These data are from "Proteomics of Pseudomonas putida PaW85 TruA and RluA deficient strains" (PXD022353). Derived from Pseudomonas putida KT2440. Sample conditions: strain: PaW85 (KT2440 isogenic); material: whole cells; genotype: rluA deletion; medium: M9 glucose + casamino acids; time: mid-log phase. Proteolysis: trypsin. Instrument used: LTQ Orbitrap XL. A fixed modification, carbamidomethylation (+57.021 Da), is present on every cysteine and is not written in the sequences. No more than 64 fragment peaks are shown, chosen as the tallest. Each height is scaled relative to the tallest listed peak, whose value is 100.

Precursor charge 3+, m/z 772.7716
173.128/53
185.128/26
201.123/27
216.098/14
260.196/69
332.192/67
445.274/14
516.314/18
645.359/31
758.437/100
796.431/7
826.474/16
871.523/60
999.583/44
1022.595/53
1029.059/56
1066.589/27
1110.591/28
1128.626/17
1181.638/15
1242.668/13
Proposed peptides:
  ALAEATRIPVIASGGIHNLGDIK (confidence 90%)
PTMs: none | Theoretical neutral mass: 2315.2961 Da | Precursor mass error: -1.4 ppm | Matched intensity: 41% | Bond coverage: 7 of 22 | Protein: 1-(5-phosphoribosyl)-5-[(5-phosphoribosylamino)methylideneamino] imidazole-4-carboxamide isomerase (hisA, Q88R42) | Position in protein: 185-207 | Organism: Pseudomonas putida | Order not fixed by the main ion series: A1-L2, A3-I8, P9-V10, S13-I16, H17-D21, I22-K23
Fragment ions: 185.128 = b2, 216.098 = int ASG, 260.196 = y2, 796.431 = y7, 826.474 = b8, 1022.595 = b10, 1029.059 = b21++, 1066.589 = y21++, 1110.591 = y11, 1181.638 = y12
Probable co-eluting peptide: SLTNEQIIEAIGQK, 2+, precursor 772.42. Ions: 201.123 = b2, 332.192 = y3, 445.274 = y4, 516.314 = y5, 645.359 = y6, 758.437 = y7, 871.523 = y8, 999.583 = y9, 1128.626 = y10, 1242.668 = y11